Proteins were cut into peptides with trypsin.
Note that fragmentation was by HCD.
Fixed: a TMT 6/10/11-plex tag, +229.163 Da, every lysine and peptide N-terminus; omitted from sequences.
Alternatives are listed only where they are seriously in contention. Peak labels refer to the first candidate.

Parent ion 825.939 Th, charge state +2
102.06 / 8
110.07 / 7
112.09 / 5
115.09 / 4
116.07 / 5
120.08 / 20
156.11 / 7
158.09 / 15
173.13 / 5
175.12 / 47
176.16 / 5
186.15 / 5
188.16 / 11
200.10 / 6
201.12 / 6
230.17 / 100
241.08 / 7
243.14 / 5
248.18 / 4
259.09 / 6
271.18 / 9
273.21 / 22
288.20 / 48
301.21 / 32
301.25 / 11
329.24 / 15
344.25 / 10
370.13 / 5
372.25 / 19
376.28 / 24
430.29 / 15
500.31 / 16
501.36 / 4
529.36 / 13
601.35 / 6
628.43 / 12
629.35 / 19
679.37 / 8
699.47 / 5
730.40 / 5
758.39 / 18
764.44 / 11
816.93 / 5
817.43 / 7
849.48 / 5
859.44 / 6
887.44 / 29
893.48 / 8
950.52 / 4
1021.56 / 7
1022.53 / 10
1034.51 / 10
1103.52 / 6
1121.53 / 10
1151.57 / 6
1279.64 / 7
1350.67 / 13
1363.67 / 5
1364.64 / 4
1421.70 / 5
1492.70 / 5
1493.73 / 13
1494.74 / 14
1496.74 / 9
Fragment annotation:
175.12,y1 +R
288.20,y2 +L
764.44,y6
893.48,y7 +E
1022.53,y8 +E
1151.57,y9 +E
1279.64,y10 +Q
1350.67,y11 +A
301.21,b1 +A
372.25,b2 +A
500.31,b3 +Q
629.35,b4 +E
758.39,b5 +E
887.44,b6 +E
1034.51,b7 +F
1121.53,b8 +S
1363.67,b10 +LE
158.09,y1-NH3
271.18,y2-NH3
1103.52,b8-H2O
273.21,a1
344.25,a2
601.35,a4
730.40,a5
859.44,a6
816.93,precursor-H2O(2+)
817.43,precursor-NH3(2+)
173.13,internal SL-CO
200.10,internal AQ
201.12,internal SL
241.08,internal EE-H2O
243.14,internal LE
259.09,internal EE
102.06,imm. E
112.09,imm. R-NH3
120.08,imm. F
230.17,whole tag
Peptide: AAQEEEFSLELR (99%)
Molecular formula: C69[13C]4H116N17[15N]O25 | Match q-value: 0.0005 | Measured neutral mass: 1649.863 Da | Stretches of unproven order: L9-E10